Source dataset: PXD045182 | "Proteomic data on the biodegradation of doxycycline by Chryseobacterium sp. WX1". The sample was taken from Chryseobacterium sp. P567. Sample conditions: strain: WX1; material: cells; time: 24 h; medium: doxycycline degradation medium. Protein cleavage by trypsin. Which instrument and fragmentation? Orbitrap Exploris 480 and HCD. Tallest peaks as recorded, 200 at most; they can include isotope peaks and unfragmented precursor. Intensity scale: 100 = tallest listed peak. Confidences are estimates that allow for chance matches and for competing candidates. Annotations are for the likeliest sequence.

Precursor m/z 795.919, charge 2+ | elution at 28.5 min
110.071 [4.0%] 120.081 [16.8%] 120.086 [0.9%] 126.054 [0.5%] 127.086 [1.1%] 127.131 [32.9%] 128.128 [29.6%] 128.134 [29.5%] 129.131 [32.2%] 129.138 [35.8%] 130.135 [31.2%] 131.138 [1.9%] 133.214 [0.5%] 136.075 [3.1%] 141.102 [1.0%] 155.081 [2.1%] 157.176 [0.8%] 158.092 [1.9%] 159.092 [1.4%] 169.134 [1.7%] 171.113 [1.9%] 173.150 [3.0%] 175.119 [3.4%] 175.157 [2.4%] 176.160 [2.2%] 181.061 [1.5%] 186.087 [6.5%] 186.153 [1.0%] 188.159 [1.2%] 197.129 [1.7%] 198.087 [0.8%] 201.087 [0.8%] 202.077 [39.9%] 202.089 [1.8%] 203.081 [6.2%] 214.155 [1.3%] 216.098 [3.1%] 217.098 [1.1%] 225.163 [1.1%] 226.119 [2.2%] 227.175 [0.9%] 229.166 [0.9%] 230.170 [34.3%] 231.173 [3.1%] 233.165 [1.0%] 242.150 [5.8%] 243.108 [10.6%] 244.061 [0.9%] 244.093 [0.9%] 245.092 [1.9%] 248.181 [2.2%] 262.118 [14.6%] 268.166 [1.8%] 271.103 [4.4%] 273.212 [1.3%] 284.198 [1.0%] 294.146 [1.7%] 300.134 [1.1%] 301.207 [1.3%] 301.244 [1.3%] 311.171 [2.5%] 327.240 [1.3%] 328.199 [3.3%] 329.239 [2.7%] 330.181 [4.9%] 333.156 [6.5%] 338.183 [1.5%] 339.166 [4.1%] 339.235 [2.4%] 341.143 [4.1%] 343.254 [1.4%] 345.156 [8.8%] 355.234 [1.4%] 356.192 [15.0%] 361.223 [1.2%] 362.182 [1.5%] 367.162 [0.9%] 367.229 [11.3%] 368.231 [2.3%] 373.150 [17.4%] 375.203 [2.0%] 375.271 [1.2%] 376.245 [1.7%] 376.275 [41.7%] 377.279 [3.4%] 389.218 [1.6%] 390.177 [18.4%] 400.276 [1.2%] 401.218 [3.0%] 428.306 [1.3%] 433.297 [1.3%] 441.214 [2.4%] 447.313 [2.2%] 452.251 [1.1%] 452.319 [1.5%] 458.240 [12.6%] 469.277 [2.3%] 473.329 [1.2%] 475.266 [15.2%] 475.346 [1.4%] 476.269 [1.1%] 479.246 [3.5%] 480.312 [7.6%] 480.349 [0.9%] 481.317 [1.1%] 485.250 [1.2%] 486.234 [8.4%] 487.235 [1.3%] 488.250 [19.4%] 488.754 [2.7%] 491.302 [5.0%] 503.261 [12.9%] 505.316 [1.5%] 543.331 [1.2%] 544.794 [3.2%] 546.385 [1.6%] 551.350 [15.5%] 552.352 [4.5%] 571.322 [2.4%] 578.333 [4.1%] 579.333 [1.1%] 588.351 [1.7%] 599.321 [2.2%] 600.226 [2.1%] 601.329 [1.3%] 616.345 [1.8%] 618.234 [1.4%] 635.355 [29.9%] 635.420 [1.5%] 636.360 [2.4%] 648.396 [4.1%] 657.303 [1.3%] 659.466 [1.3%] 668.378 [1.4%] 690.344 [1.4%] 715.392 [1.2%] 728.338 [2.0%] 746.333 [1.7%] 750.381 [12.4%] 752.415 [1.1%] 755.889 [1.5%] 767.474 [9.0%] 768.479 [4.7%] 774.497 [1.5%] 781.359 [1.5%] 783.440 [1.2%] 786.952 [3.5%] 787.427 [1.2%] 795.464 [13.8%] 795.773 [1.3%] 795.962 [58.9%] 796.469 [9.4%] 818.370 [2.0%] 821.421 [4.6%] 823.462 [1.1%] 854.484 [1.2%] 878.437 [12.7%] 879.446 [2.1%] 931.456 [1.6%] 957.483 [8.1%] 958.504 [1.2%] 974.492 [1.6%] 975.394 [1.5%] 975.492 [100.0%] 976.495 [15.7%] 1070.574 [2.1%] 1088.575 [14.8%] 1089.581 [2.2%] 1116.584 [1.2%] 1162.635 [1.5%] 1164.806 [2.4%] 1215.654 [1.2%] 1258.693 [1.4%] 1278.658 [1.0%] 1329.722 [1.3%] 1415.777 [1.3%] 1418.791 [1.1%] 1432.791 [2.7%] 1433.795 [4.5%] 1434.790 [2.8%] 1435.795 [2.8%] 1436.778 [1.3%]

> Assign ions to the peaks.
975.492,y(8)
376.275,y(1)
129.138,tag reporter
230.170,cleaved tag
127.131,tag reporter
129.131,tag reporter
130.135,tag reporter
635.355,y(4)
128.128,tag reporter
128.134,tag reporter
488.250,y(8)++
390.177,b(4)
373.150,b(4)-NH3
120.081,imm. F
976.495,y(8) iso1
475.266,a(5)
356.192,int. NAGI
1088.575,y(9)
262.118,b(2)
503.261,b(5)
878.437,y(7)
750.381,y(5)
243.108,int. NAG
486.234,b(5)-NH3
957.483,y(8)-H2O
333.156,b(3)
186.087,int. NA
242.150,int. AGI
491.302,y(2)
821.421,y(6)
341.143,int. PGAD
578.333,y(3)
479.246,y(8)-H2O++
377.279,y(1) iso1
544.794,y(9)++
231.173,cleaved tag iso1
488.754,y(8)++ iso1
636.360,y(4) iso1
226.119,int. PGA
1089.581,y(9) iso1
599.321,b(6)-NH3
155.081,int. PG
879.446,y(7) iso1
1070.574,y(9)-H2O
158.092,int. NA-CO
171.113,int. GI
131.138,tag reporter
245.092,b(2)-NH3
616.345,b(6)
268.166,int. IPG
588.351,a(6)
362.182,a(4)
355.234,int. AGII
1258.693,y(11)
601.329,y(10)++
1329.722,y(12)
487.235,b(5)-NH3 iso1
485.250,b(5)-H2O
127.086,int. PG-CO
476.269,a(5) iso1
579.333,y(3) iso1
752.415,b(8)-H2O
284.198,int. GII
244.093,int. GAD
227.175,int. II

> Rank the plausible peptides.
1. FNAGIIPGADGSDK(+229.16) - very high

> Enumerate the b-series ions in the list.
b2, b3, b4, b5 and b6.